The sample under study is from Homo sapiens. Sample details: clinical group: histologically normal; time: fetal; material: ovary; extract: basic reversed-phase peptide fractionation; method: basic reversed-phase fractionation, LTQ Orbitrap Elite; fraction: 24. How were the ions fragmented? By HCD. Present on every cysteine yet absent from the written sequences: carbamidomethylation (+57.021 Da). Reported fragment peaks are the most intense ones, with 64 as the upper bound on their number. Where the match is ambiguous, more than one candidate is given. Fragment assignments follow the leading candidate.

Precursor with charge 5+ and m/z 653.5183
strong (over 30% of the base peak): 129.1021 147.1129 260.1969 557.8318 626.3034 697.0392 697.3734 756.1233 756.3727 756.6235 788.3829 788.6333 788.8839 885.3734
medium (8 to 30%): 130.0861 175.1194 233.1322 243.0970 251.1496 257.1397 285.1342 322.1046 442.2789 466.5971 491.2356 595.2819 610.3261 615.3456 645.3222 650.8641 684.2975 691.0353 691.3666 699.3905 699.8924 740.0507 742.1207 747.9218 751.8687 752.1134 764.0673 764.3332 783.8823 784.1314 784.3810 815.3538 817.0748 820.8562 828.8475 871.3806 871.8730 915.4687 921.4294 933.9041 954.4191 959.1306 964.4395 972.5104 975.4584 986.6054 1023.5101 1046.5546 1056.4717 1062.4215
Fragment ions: {"129.1021": "y1-H2O", "130.0861": "y1-NH3", "147.1129": "y1", "243.0970": "b2", "260.1969": "y2", "466.5971": "y13^3+", "557.8318": "y10^2+", "595.2819": "int PPRDE", "615.3456": "y11^2+", "650.8641": "y12^2+", "697.0392": "y19^3+", "697.3734": "y19^3+ M+1", "699.3905": "y13^2+", "699.8924": "y13^2+ M+1", "740.0507": "y20^3+", "747.9218": "y14^2+", "815.3538": "b7", "817.0748": "y22^3+", "820.8562": "b14^2+", "885.3734": "b15^2+", "933.9041": "b16^2+", "986.6054": "y8"}
Rank 1: [Acetyl]-AEGERTECAEPPRDEPPADGALKRAEELK
Match confidence: very high
Mods: acetylation on the N-terminus; Monoisotopic mass: 3262.5524 Da; Matched intensity: 40%; Bond coverage: 13 of 28; Protein: Serine/threonine-protein phosphatase 5 (PPP5C, P53041); Location: 4-32